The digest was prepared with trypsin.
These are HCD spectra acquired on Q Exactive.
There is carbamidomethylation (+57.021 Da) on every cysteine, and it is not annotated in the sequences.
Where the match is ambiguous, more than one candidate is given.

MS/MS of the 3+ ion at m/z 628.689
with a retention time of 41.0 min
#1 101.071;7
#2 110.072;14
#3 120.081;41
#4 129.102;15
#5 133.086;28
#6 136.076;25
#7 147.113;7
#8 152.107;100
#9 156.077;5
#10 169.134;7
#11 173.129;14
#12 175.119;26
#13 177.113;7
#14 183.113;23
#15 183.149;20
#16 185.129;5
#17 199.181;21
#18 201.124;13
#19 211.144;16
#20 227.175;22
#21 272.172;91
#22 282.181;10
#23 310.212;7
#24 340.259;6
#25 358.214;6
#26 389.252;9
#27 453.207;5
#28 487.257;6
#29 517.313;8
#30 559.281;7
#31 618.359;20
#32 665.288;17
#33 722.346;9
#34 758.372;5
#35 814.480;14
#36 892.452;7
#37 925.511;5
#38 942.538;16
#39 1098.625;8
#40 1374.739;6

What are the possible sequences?
VTVPLFEGVQK[+68.0262]TQTIR
Confidence: 0.99

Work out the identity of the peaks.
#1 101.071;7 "Q immonium"
#2 110.072;14 "unassigned"
#3 120.081;41 "F immonium"
#4 129.102;15 "unassigned"
#5 133.086;28 "unassigned"
#6 136.076;25 "unassigned"
#7 147.113;7 "unassigned"
#8 152.107;100 "unassigned"
#9 156.077;5 "unassigned"
#10 169.134;7 "unassigned"
#11 173.129;14 "a2"
#12 175.119;26 "y1"
#13 177.113;7 "unassigned"
#14 183.113;23 "b2-18"
#15 183.149;20 "unassigned"
#16 185.129;5 "unassigned"
#17 199.181;21 "unassigned"
#18 201.124;13 "b2"
#19 211.144;16 "unassigned"
#20 227.175;22 "unassigned"
#21 272.172;91 "unassigned"
#22 282.181;10 "b3-18"
#23 310.212;7 "int(VPL)"
#24 340.259;6 "unassigned"
#25 358.214;6 "int(PLF)"
#26 389.252;9 "y3"
#27 453.207;5 "unassigned"
#28 487.257;6 "int(PLFE)"
#29 517.313;8 "y4"
#30 559.281;7 "unassigned"
#31 618.359;20 "y5"
#32 665.288;17 "unassigned"
#33 722.346;9 "unassigned"
#34 758.372;5 "unassigned"
#35 814.480;14 "y6"
#36 892.452;7 "unassigned"
#37 925.511;5 "y7-17"
#38 942.538;16 "b9"
#39 1098.625;8 "y9"
#40 1374.739;6 "y11"

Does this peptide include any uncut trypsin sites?
There are none.

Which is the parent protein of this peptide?
Thiol:disulfide interchange protein DsbA (dsbA, P0AEG5), residues 107 to 122.